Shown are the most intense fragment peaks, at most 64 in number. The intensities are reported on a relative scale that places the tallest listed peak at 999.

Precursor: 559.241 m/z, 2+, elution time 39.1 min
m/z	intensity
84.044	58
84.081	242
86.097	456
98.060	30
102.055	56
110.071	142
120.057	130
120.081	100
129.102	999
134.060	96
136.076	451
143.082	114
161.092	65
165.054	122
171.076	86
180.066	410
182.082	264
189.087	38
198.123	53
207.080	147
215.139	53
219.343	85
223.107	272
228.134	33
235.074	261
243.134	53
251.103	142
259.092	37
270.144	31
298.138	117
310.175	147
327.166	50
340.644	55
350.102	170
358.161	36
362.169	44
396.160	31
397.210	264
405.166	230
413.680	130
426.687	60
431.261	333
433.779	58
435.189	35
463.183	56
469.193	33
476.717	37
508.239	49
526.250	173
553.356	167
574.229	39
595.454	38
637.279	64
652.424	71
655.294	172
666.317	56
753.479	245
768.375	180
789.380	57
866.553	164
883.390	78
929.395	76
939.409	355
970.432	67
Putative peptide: M(+15.99)SDLEESKY 99%
Mods: oxidation on M1
Calculated mass: 1116.4645 Da
Explained intensity: 40%
Organism: Homo sapiens
Order not fixed by the main ion series: none
Marked peaks:
84.044	58	imm(E-H2O)
84.081	242	imm(K-NH3)
86.097	456	imm(L/I)
98.060	30	?
102.055	56	imm(E)
110.071	142	?
120.057	130	?
120.081	100	?
129.102	999	?
134.060	96	?
136.076	451	imm(Y)
143.082	114	?
161.092	65	?
165.054	122	?
171.076	86	b2-CH4SO
180.066	410	?
182.082	264	y1
189.087	38	?
198.123	53	?
207.080	147	a2
215.139	53	?
219.343	85	?
223.107	272	?
228.134	33	?
235.074	261	b2
243.134	53	?
251.103	142	?
259.092	37	?
270.144	31	?
298.138	117	?
310.175	147	y2
327.166	50	?
340.644	55	?
350.102	170	b3
358.161	36	int. DLE
362.169	44	?
396.160	31	?
397.210	264	y3
405.166	230	?
413.680	130	?
426.687	60	?
431.261	333	?
433.779	58	?
435.189	35	a4
463.183	56	b4
469.193	33	?
476.717	37	y8-H2O²⁺
508.239	49	y4-H2O
526.250	173	y4
553.356	167	?
574.229	39	?
595.454	38	?
637.279	64	y5-H2O
652.424	71	?
655.294	172	y5
666.317	56	?
753.479	245	?
768.375	180	y6
789.380	57	?
866.553	164	?
883.390	78	y7
929.395	76	?
939.409	355	?
970.432	67	y8

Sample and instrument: Derived from Homo sapiens. Protease treatment was omitted before the peptides were measured. MS/MS acquired on orbitrap.